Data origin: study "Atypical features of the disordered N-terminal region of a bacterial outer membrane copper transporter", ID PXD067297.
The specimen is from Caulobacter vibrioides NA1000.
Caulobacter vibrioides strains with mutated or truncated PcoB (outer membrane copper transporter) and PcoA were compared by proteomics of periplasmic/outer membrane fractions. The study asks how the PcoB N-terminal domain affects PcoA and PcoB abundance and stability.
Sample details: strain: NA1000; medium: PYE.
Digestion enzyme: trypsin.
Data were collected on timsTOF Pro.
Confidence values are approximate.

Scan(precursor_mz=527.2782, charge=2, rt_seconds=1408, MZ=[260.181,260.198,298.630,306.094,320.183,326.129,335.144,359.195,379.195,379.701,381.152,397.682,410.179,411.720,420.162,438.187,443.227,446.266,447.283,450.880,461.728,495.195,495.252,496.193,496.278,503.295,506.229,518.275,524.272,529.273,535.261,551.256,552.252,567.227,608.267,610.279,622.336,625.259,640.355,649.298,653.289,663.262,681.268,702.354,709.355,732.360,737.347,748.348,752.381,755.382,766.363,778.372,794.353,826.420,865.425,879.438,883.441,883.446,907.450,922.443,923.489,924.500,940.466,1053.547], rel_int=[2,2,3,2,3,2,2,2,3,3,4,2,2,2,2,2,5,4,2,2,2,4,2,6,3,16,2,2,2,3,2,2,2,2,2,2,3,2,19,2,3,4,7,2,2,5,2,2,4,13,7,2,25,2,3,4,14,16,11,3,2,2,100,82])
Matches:
* LGGADHGWLK | 0.99
Mods: none
Elemental formula: C48H72N14O13
Explained intensity: 71%
Backbone bonds with an ion: 8 of 9
Species: Caulobacter vibrioides
Peaks accounted for: y2 at 260.198, y4 at 503.295, y5 at 640.355, y6 at 755.382, y7 at 826.420, y8 at 883.441, y9 at 940.466, b6 at 551.256, b8 at 794.353, b8^2 at 397.682, b9 at 907.450, y8-H2O at 865.425, y9-H2O at 922.443, y9-H2O^2 at 461.728, a8 at 766.363, prec-H2O^2 at 518.275, prec at 1053.547, internal GADH at 381.152, internal DHGW at 496.193